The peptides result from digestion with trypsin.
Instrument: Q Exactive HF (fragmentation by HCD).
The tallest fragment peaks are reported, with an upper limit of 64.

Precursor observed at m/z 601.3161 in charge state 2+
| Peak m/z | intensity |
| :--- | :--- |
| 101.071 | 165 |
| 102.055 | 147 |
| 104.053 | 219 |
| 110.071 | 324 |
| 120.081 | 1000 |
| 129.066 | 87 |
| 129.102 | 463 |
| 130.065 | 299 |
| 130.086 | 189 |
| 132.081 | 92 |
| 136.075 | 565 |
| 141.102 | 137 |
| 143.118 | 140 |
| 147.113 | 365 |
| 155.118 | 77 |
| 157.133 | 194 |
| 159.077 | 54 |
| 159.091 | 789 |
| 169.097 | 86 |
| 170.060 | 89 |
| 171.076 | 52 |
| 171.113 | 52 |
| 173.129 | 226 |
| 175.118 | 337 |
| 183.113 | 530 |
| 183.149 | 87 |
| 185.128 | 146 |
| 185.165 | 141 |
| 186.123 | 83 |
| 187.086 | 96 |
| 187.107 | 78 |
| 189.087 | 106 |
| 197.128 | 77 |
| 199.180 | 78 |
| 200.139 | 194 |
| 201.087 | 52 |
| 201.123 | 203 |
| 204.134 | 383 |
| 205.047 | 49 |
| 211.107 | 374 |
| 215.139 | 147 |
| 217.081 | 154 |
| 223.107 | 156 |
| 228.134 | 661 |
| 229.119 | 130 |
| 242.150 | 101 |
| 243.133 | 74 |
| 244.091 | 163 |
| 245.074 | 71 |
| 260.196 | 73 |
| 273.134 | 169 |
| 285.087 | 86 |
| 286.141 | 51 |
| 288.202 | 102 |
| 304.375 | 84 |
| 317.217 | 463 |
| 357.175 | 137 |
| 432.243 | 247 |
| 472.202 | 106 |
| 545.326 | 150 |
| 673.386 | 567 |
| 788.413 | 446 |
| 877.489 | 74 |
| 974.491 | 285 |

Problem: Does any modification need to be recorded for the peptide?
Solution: No modifications to list.

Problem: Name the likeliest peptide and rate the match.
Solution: LNWDGALDLGK 99%

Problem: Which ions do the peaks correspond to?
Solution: imm(W) (159.09); b2 (228.13); y7 (673.39); y3 (317.22); y1-18 (129.10); y8 (788.41); y2 (204.13); b2-17 (211.11); y1 (147.11); y9 (974.49); y4 (432.24); a2 (200.14); y1-17 (130.09); int. DGA (244.09); y5 (545.33); int. DGAL (357.18); int. GAL (242.15); y2-18 (186.12); y2-17 (187.11); int. DLG (286.14)

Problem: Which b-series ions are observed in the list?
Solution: b2.